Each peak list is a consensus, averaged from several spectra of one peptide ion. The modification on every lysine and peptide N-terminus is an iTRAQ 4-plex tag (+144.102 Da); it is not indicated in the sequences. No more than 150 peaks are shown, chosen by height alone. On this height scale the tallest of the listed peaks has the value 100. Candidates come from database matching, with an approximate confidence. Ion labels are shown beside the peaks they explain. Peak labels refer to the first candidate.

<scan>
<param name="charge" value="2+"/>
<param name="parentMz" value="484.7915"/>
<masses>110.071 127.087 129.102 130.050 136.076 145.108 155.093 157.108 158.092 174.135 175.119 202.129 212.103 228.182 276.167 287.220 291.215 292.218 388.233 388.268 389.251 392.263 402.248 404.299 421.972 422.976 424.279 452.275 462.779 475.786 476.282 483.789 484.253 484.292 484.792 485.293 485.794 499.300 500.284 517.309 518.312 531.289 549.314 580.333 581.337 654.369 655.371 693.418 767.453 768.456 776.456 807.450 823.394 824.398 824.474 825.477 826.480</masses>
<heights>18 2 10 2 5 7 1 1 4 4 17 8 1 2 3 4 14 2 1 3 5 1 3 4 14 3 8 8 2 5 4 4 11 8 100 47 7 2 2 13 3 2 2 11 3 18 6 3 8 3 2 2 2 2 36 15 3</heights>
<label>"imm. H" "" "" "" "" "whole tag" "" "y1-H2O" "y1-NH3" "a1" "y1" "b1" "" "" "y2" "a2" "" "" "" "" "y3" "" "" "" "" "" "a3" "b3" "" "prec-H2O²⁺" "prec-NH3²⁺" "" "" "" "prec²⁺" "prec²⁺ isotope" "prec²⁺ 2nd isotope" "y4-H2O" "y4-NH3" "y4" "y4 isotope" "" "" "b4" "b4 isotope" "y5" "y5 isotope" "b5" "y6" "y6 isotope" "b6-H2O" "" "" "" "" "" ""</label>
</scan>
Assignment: GLHQITR, 99%
Calculated monoisotopic mass: 967.5685 Da; Explained intensity: 67%; Backbone bonds with an ion: 6 of 6; Taxon: Plasmodium falciparum; Residues the ladder does not order: none

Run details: Sampled organism(s): Plasmodium falciparum. The peptide ions were fragmented by HCD.